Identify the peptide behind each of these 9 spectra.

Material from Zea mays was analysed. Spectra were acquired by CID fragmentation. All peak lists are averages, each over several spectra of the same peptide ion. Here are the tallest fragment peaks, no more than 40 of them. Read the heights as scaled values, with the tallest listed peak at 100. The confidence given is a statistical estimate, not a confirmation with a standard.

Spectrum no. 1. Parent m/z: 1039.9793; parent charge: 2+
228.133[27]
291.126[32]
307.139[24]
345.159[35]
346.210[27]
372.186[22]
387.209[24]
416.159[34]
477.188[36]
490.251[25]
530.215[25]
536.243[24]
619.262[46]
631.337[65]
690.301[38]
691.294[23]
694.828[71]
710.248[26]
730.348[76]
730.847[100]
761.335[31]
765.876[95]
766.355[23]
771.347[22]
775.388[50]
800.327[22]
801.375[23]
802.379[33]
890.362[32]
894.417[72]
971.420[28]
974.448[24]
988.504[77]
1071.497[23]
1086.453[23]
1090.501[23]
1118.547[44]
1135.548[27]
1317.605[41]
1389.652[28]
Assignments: y3 +ASN (291.126), y5 +DA (477.188), y7 +AA (619.262), y8 +A (690.301), y9 +A (761.335), y10 +E (890.362), b3 +FVV (346.210), b6 +DVA (631.337), b8 +GS (775.388), b11 +N(deam)VE (1118.547), b14 +AEA (1389.652), y6-H2O (530.215), VAG internal (228.133), y8 13C (691.294)
Plausible peptides:
#1 FVVDVAGSN(deam)VEAEAAAADAASN	98%
Modified residues: deamidation on N9 | Matched intensity: 33% | Source protein: Probable cinnamyl alcohol dehydrogenase (CAD, O24562) | Taxon: Zea mays

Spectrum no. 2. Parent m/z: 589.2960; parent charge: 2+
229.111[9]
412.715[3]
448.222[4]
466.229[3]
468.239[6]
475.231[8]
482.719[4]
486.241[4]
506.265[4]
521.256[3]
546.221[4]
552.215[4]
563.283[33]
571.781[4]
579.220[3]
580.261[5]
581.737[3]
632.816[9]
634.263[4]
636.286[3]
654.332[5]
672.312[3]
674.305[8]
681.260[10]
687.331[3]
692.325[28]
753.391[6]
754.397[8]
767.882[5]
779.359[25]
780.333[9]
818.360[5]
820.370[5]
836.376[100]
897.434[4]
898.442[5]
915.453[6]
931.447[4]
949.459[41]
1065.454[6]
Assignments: y4 (506.265), y5 +G (563.283), y6 +E (692.325), y7 +S (779.359), y8 +G (836.376), y9 +L (949.459), y9^2+ (475.231), b2 +EV (229.111), b5 +LGS (486.241), b7 +EG (672.312), b9 +SR (915.453), y6-H2O (674.305), y8-H2O (818.360), y9-H2O (931.447), y9-H2O^2+ (466.229), b5-H2O (468.239), b9-H2O (897.434)
Plausible peptides:
#1 EVLGSEGSRPF	99%
Modified residues: none | Matched intensity: 71%

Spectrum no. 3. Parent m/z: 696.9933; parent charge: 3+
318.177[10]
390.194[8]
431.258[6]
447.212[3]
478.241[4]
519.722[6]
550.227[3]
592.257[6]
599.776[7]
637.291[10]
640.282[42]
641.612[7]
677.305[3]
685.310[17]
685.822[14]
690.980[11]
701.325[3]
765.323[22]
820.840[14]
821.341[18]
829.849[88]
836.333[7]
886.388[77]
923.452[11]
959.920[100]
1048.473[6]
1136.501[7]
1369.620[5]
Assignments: y5 (592.257), y7 +DE (836.333), y9 +LV (1048.473), y12 +PHS (1369.620), y12^2+ (685.310), y13^2+ +C(cam) (765.323), y14^2+ +E (829.849), y15^2+ +I (886.388), y16^2+ +F (959.920), y16^3+ (640.282), b3 +GIF (318.177), b4 +I (431.258), y14-H2O^2+ (820.840), y14-NH3^2+ (821.341), precursor-H2O^3+ (690.980), FIE internal (390.194), FIEC(cam) internal (550.227), y12^2+ 13C (685.822)
Plausible peptides:
#1 GIFIEC(cam)PHSLVDEDSQSR	90%
Modified residues: carbamidomethylation on C6 | Matched intensity: 88%

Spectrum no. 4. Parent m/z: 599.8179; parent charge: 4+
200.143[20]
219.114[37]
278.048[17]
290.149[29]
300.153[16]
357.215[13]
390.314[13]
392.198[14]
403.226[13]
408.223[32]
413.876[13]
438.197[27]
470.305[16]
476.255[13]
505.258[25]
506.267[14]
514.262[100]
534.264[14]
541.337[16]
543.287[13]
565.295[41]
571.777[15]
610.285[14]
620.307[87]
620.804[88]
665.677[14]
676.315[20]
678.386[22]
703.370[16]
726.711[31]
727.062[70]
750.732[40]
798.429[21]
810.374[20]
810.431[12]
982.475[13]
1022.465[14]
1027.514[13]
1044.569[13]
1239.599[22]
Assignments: y5 (565.295), y6 +I (678.386), y7^2+ +H (408.223), y9 +PD (1027.514), y9^2+ (514.262), y10^2+ +D (571.777), y11 +P (1239.599), y11^2+ (620.307), y11^3+ (413.876), y20^3+ (726.711), b2 +FA (219.114), b3 +A (290.149), b4 +L (403.226), b10 (1044.569), b20^3+ (727.062), b21^3+ +A (750.732), y2-H2O (200.143), y4-H2O (476.255), y9-H2O^2+ (505.258), b8-H2O (798.429), ALD internal (300.153), KEV internal (357.215), PDHIA internal (534.264), y11^2+ 13C (620.804)
Plausible peptides:
#1 FAALDVAKEVIPDPDHIAEFAK	99%
Modified residues: none | Matched intensity: 76%

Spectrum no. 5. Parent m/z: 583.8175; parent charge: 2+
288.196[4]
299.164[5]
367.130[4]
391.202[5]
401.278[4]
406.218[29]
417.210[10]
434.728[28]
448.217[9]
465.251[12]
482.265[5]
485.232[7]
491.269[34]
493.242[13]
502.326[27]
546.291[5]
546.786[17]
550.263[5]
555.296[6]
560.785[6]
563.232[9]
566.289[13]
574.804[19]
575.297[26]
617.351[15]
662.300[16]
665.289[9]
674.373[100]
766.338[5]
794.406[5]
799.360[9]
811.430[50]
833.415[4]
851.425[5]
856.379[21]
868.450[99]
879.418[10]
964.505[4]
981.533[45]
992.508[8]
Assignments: y2 +LR (288.196), y3 +L (401.278), y4 +T (502.326), y5 +D (617.351), y6 +G (674.373), y7 +H (811.430), y7^2+ (406.218), y8 +G (868.450), y8^2+ (434.728), y9 +L (981.533), y9^2+ (491.269), y10^2+ +Q (555.296), b3 +GQL (299.164), b5 +GH (493.242), b6 +G (550.263), b7 +D (665.289), b8 +T (766.338), b9 +L (879.418), b10 +L (992.508), y7-NH3 (794.406), y8-NH3 (851.425), y9-NH3 (964.505), y9-H2O^2+ (482.265), y10-H2O^2+ (546.291), y10-NH3^2+ (546.786), a5 (465.251), precursor-H2O^2+ (574.804), precursor-NH3^2+ (575.297), GHGD internal (367.130)
Plausible peptides:
#1 GQLGHGDTLLR	99%
Modified residues: none | Matched intensity: 84%

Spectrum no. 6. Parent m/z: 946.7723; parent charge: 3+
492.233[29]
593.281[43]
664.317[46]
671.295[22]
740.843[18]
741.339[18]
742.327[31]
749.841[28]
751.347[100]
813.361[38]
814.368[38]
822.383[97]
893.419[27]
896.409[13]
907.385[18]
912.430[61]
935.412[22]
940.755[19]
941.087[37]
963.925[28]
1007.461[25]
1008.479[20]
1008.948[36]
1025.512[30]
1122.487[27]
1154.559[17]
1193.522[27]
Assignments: y4 (492.233), y5 +T (593.281), y6 +A (664.317), y7 +S (751.347), y8 +A (822.383), y9 +A (893.419), y10 +N (1007.461), y11 +D (1122.487), y12 +A (1193.522), y17^2+ (907.385), y18^2+ +L (963.925), b6 (671.295), b7 +A (742.327), b8 +A (813.361), b9 +V (912.430), b10 +L (1025.512), b11 +E (1154.559), b10-NH3 (1008.479), precursor-H2O^3+ (940.755), precursor-NH3^3+ (941.087), b8 13C (814.368)
Plausible peptides:
#1 EALENNAAVLEENTFADNAASATSTER	99%
Modified residues: none | Matched intensity: 85%

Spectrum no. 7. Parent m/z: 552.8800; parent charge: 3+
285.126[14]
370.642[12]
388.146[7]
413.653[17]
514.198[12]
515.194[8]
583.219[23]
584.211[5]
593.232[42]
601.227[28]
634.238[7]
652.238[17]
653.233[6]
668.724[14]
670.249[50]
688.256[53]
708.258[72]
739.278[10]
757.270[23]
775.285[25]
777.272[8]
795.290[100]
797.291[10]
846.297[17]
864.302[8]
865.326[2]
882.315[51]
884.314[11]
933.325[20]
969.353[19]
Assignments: y5 (593.232), y6 +D (708.258), y7 +S (795.290), y8 +S (882.315), y9 +S (969.353), b2 +FH (285.126), b5 +GGD (514.198), b6 +S (601.227), b7 +S (688.256), b8 +S (775.285), b8^2+ (388.146), y7-H2O (777.272), y8-H2O (864.302), b6-H2O (583.219), b7-H2O (670.249), b8-H2O (757.270), b5 13C (515.194)
Plausible peptides:
#1 FHGGDSSSSSDSDDEK	99%
Modified residues: none | Matched intensity: 79%

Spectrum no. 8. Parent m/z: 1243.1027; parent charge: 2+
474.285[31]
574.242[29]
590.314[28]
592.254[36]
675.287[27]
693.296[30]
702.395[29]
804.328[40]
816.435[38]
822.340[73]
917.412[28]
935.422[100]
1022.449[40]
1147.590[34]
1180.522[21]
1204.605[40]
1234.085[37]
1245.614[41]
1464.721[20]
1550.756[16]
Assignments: y4 (474.285), y6 +ID (702.395), y7 +N (816.435), y10 +PAY (1147.590), y11 +G (1204.605), y15 (1550.756), b5 (592.254), b6 +T (693.296), b7 +E (822.340), b8 +I (935.422), b9 +S (1022.449), b11 +GT (1180.522), b5-H2O (574.242), b6-H2O (675.287), b7-H2O (804.328), b8-H2O (917.412), precursor-H2O^2+ (1234.085)
Plausible peptides:
#1 FDESLTEISGTTGPAYNIDN(deam)LVK	98%
Modified residues: deamidation on N20 | Matched intensity: 88%

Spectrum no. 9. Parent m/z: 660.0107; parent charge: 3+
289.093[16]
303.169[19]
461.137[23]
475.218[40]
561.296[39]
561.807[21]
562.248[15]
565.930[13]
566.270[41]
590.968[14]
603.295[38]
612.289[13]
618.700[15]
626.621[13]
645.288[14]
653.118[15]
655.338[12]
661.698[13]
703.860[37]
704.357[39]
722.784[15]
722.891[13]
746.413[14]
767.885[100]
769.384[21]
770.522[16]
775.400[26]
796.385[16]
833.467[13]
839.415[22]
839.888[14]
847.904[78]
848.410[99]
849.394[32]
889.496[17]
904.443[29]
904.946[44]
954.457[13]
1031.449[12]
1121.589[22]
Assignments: y2 +QR (303.169), y4 +GD (475.218), y5 +S (562.248), y10 (1121.589), y10^2+ (561.296), y13^2+ +DGL (703.860), y15^2+ +GA (767.885), y16^2+ +C(cam) (847.904), y17^2+ +L (904.443), y17^3+ (603.295), b10 (954.457), C(cam)GA internal (289.093), y13^2+ 13C (704.357), y16^2+ 13C (848.410), y17^2+ 13C (904.946)
Plausible peptides:
#1 GLLC(cam)GADGLPHLIVSGDQR	99%
Modified residues: carbamidomethylation on C4 | Matched intensity: 59%